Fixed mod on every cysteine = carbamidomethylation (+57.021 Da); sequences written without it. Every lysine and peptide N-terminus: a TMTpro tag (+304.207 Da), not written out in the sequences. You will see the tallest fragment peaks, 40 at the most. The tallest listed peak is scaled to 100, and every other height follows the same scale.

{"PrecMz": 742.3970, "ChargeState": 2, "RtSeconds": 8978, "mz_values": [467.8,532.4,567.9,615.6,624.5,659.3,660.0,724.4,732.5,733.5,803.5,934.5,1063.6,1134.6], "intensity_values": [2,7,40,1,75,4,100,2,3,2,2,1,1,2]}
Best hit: DAAGIAMEAIAF (90%)
Molecular formula: C60[13C]7H107N13[15N]2O20S | Error: +5.5 ppm | Share of listed intensity explained: 7% | Protein: Signal recognition particle receptor subunit alpha (SRPRA, P08240) | Organism: Homo sapiens | Measured neutral mass: 1482.779 Da | Stretches of unproven order: D1-I5, I10-F12
Labelled peaks:
732.5,b(5)
803.5,b(6)
934.5,b(7)
1063.6,b(8)
1134.6,b(9)
532.4,y(5)-H2O

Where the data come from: Source species: Homo sapiens. Sample conditions: strain: HEK293A; material: cells; extract: streptavidin pulldown of biotinylated proteins; multiplexed conditions: Galphaq(Q209L)-TurboID, Galphaq(wild type)-TurboID, TurboID-CaaX control. The digest was prepared with trypsin. Setup: Orbitrap Fusion, CID. The fragment scans are low resolution (about ±0.5 m/z).